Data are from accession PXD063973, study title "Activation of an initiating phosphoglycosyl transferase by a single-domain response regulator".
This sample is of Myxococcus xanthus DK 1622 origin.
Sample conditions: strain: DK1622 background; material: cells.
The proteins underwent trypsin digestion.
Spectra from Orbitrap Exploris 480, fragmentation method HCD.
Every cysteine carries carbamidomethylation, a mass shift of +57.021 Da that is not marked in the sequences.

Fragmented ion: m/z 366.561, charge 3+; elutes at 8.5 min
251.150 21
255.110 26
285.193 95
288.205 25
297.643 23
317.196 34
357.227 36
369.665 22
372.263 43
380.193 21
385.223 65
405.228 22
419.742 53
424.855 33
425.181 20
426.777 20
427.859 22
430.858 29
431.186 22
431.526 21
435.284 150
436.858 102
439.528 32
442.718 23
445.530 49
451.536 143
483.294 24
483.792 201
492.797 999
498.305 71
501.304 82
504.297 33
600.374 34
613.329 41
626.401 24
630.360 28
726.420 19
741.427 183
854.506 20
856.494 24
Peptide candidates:
#1 IDRIVEKPK - firm, 99%
Elemental formula: C49H88N14O14; Theoretical neutral mass: 1096.6604 Da; Protein match: UTP--glucose-1-phosphate uridylyltransferase (galU, Q1DCE1); Residues: 193-201; Protein's organism: Myxococcus xanthus; Neutral mass: 1096.661 Da
Peak identities:
* 372.263 = y(3)
* 385.223 = b(3)
* 435.284 = y(7)++
* 483.294 = y(4)-H2O
* 483.792 = y(8)-H2O++
* 492.797 = y(8)++
* 498.305 = b(4)
* 501.304 = y(4)
* 600.374 = y(5)
* 726.420 = b(6)
* 854.506 = b(7)